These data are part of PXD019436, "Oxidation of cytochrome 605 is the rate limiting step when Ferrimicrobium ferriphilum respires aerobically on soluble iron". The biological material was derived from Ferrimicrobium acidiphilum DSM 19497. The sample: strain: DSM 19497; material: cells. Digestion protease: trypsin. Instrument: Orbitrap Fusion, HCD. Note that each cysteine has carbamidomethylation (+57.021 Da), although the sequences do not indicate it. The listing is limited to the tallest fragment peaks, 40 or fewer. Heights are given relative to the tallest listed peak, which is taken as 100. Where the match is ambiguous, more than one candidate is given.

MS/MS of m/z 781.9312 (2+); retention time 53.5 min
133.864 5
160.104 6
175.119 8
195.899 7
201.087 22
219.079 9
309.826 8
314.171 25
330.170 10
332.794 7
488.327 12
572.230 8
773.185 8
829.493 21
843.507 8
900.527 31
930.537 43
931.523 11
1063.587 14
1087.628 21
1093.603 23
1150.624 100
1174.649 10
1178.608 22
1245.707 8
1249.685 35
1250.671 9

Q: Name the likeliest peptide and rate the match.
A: AEIVGYTNNLSLIR
Confidence in the match: very high, 99%
Runners-up: none in contention

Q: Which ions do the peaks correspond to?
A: y(10) at 1150.624, y(8) at 930.537, y(11) at 1249.685, b(3) at 314.171, y(9) at 1093.603, b(2) at 201.087, y(7) at 829.493, y(1) at 175.119

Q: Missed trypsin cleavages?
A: Missed cleavages: none.